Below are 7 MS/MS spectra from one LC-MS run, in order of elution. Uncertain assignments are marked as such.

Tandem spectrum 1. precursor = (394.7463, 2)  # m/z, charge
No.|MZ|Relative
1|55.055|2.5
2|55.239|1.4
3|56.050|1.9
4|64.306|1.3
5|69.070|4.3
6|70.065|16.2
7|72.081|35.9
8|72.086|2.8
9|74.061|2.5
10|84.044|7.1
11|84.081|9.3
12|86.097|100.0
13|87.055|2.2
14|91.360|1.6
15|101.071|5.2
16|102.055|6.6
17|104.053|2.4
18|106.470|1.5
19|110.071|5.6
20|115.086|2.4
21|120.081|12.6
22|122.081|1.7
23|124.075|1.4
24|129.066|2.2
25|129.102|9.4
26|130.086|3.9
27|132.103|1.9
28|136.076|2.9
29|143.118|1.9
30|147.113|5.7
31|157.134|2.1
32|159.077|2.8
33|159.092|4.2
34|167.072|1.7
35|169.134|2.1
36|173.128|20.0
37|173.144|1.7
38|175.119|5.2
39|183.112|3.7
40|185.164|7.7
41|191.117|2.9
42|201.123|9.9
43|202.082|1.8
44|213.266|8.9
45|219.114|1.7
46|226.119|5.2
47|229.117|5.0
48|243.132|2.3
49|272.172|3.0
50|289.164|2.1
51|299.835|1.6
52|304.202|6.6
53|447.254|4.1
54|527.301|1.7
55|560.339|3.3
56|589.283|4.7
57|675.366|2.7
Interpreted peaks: -
Ranked matches: unidentified

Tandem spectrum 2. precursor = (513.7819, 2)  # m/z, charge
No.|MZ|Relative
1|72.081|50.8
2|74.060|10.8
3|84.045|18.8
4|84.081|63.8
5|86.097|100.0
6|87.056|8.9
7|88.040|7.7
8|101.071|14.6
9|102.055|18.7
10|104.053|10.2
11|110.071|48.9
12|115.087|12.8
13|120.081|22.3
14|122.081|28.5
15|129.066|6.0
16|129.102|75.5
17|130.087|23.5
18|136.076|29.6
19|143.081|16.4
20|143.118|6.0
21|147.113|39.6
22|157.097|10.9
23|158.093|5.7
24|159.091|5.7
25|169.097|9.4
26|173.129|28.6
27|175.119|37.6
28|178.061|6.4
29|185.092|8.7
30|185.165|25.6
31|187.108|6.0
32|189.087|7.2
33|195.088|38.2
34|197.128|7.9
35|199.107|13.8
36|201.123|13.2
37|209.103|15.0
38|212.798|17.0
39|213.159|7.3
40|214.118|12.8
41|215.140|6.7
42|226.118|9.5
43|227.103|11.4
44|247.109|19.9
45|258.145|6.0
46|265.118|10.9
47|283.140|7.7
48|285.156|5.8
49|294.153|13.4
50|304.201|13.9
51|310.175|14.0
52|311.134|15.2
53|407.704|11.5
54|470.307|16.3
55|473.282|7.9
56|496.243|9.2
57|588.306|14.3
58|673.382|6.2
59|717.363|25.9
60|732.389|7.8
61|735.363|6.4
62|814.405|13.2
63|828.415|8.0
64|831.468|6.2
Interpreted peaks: -
Ranked matches: unknown

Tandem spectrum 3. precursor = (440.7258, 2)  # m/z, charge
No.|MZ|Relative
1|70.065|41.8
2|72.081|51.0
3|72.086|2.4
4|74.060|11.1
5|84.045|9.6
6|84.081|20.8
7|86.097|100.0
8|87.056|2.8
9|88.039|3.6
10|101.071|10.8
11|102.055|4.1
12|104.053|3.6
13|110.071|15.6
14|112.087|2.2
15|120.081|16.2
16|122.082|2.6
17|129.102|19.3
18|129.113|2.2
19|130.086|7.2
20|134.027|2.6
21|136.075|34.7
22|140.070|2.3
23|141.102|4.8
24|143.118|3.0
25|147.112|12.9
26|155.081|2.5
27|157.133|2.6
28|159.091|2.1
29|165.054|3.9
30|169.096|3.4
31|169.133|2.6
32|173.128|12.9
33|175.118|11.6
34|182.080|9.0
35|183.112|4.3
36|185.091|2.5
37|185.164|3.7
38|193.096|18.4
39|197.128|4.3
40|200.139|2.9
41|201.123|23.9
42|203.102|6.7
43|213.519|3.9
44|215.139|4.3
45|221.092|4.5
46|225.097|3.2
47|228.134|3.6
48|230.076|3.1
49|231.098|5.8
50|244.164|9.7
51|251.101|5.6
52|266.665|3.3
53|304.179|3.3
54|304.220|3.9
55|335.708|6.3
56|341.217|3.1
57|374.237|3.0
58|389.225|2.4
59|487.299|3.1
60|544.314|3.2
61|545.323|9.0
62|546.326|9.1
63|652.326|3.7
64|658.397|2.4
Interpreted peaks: -
Ranked matches: not identified

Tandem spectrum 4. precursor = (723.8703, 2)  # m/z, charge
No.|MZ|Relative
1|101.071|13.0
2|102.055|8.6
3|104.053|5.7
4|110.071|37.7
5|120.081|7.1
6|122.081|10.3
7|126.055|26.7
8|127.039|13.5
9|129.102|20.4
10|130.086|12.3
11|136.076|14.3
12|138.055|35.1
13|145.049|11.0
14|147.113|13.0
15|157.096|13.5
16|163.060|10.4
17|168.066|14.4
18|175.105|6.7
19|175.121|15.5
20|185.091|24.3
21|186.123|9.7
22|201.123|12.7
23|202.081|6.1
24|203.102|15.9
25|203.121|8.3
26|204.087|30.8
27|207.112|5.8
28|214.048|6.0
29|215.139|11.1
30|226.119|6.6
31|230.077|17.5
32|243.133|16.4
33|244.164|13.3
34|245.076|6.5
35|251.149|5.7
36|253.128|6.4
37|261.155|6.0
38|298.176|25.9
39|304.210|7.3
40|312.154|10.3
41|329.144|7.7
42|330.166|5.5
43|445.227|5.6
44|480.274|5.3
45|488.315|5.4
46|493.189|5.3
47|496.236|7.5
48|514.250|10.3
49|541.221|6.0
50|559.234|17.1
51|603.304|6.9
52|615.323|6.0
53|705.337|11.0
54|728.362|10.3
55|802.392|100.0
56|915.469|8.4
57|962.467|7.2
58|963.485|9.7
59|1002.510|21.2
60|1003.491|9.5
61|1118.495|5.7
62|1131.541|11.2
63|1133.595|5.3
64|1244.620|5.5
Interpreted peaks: Q immonium at 101.07, M immonium at 104.05, y1-H2O at 129.10, y1-NH3 at 130.09, y1 at 147.11, a2 at 175.11, b2-H2O at 185.09, b2 at 203.10, y2 at 261.16, PSL internal at 298.18, b7 at 705.34, b8 at 802.39, b10 at 1002.51, y12 at 1244.62
Ranked matches: {"TTGQM(+15.99)VAPSLSPNK": "speculative, 30%", "anything else": "fair, 70%"}

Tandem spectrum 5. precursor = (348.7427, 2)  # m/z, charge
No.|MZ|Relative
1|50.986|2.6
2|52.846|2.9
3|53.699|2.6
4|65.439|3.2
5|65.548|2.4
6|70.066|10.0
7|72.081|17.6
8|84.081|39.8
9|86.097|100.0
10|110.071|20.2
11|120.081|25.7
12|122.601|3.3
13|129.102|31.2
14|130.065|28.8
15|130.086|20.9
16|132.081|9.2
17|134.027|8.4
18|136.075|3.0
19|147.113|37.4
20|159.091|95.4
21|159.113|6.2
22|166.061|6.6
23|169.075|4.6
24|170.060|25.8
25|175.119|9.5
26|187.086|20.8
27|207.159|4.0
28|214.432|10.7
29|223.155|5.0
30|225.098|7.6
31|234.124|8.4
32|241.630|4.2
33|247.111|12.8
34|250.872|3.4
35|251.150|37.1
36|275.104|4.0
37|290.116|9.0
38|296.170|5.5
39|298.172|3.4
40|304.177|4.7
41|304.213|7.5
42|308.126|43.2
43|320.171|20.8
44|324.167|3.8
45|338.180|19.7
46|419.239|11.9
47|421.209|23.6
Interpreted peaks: -
Ranked matches: unidentified

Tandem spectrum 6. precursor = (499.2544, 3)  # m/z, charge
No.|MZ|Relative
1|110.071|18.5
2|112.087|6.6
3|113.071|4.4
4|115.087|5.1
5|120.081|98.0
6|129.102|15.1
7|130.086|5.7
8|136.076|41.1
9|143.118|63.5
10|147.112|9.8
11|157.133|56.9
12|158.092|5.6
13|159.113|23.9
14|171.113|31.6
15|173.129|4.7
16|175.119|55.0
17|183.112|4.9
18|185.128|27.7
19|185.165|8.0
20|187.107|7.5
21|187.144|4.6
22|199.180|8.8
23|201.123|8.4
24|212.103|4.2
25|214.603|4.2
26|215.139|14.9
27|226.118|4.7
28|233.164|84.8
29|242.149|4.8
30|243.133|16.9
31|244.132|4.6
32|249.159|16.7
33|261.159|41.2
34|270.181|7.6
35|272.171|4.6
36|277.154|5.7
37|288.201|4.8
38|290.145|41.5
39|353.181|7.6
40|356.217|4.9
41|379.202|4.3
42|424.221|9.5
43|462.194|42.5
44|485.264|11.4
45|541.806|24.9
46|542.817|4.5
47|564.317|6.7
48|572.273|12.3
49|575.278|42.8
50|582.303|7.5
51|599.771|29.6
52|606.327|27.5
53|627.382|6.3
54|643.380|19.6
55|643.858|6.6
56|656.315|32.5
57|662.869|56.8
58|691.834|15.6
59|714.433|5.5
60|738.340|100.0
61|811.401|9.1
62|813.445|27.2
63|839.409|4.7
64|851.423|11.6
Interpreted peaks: R-NH3 immonium at 112.09, F immonium at 120.08, Y immonium at 136.08, a2 at 157.13, y1-NH3 at 158.09, y1 at 175.12, b2 at 185.13, ALG internal at 242.15, y4 at 582.30, y10(2+) at 599.77, y11(2+) at 656.32, y12(2+) at 691.83
Ranked matches: {"LALGGC(+58.01)ANRPFYR": "good, 90%"}
Molecular formula: C66H102N20O18S
Calculated mass: 1494.7402 Da

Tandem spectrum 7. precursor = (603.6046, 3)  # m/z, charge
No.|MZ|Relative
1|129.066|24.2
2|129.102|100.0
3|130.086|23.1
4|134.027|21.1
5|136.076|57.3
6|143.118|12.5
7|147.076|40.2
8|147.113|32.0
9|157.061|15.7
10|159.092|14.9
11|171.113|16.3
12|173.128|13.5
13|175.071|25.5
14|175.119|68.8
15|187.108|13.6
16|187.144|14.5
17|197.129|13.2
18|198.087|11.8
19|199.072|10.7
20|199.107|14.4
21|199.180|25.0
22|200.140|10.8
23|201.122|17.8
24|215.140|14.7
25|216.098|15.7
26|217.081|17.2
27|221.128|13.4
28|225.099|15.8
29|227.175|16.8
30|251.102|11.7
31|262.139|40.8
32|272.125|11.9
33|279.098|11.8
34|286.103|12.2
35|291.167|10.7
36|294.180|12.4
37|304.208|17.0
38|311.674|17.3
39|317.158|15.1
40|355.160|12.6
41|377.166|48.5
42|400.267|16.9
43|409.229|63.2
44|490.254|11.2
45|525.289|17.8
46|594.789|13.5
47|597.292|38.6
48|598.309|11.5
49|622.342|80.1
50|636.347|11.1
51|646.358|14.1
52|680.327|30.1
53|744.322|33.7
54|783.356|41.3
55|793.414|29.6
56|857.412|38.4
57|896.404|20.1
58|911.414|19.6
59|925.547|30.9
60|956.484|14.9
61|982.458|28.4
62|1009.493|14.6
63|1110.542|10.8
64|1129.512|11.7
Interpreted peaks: -
Ranked matches: no peptide assigned

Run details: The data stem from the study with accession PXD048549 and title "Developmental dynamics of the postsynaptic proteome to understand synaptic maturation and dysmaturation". Species in the dataset: Callithrix jacchus and Mus musculus. Sample details: health: normal; time: adult; extract: postsynaptic density fraction. Digest: trypsin. The instrument in this experiment was Q Exactive HF-X; ions were fragmented by HCD.